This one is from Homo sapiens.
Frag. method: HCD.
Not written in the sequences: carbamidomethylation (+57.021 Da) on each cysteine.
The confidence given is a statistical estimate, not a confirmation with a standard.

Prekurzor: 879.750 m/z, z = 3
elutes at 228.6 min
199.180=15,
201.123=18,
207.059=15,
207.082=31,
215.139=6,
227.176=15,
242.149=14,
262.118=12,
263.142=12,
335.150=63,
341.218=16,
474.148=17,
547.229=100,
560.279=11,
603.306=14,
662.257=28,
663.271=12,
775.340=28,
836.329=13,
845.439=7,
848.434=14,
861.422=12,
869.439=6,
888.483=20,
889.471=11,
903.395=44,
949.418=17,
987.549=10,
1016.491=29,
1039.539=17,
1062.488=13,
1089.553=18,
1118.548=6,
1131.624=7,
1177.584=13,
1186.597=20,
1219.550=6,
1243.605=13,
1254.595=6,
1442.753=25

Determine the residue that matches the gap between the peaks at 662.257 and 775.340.
It works out to 113.083, which fits leucine or isoleucine (L/I) (residue mass 113.084).

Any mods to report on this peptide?
No, there is none to report.

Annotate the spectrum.
- y2 +CR, 335.150
- y4 +PD, 547.229
- y5 +D, 662.257
- y6 +L, 775.340
- y7 +Q, 903.395
- y8 +L, 1016.491
- y10 +NL, 1243.605
- b2 +LL, 227.176
- b7, 836.329
- b8 +L, 949.418
- b9 +L, 1062.488
- a2, 199.180
- int(LQ), 242.149
- int(FN), 262.118
- int(NLL), 341.218

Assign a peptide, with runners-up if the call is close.
LLCSSCDLLGQFNLLQLDPDCR [confident]

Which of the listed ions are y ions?
y2, y4, y5, y6, y7, y8 and y10.

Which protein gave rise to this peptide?
Selenoprotein F (SELENOF, O60613), residues 50 to 71.

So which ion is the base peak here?
That peak, m/z 547.229, is y4: the last 4 residues (PDCR), charge 1+.